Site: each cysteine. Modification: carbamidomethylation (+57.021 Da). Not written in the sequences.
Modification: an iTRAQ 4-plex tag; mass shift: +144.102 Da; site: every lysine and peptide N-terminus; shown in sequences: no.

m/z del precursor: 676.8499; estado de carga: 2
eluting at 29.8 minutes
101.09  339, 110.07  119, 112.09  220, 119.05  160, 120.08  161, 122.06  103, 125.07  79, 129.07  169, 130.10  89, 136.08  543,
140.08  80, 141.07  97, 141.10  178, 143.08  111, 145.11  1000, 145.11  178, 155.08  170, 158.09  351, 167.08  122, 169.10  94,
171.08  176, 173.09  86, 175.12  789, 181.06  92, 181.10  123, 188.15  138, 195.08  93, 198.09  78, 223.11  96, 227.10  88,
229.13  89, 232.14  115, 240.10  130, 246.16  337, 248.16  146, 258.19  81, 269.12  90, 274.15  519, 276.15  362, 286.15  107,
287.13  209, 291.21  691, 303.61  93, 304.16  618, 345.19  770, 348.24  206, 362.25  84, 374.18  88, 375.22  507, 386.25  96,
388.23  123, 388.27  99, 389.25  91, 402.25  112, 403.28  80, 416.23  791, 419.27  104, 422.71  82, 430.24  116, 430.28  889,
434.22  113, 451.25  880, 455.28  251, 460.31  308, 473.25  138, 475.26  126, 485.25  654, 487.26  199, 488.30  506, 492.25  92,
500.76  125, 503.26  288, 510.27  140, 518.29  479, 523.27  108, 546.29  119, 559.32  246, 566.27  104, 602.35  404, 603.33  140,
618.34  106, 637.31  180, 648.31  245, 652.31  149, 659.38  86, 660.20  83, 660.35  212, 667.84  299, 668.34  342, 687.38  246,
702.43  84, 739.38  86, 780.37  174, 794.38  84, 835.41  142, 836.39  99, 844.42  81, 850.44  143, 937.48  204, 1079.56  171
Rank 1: EAASYQEALAR
How sure: near certain
Other contenders: none
Modified residues: only the fixed ones
Formula: C55[13C]3H93N16[15N]O20
Calculated mass: 1351.6854 Da
Precursor mass error: -0.1 ppm
Share of listed intensity explained: 41%
Backbone bonds with an ion: 9 of 10
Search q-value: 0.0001
Protein's organism: Homo sapiens
Order not shown by the fragments: A8-L9
Peak annotations: 175.12 (y1) | 246.16 (y2) | 430.28 (y4) | 559.32 (y5) | 687.38 (y6) | 850.44 (y7) | 937.48 (y8) | 274.15 (b1) | 345.19 (b2) | 416.23 (b3) | 503.26 (b4) | 794.38 (b6) | 158.09 (y1-17) | 229.13 (y2-17) | 485.25 (b4-18) | 648.31 (b5-18) | 388.23 (a3) | 475.26 (a4) | 667.84 (prec-18^2) | 112.09 (imm R-17) | 136.08 (imm Y) | 145.11 (intact tag) | 668.34 (prec-18^2+i)

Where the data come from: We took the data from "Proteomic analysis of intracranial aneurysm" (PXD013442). The sample is from Homo sapiens. Recorded for this sample: material: brain vessel tissue; groups in itraq mix: control and three intracranial aneurysm subgroups (pooled). Digestion was done with trypsin. Tandem mass spectra were obtained on LTQ Orbitrap by means of HCD fragmentation.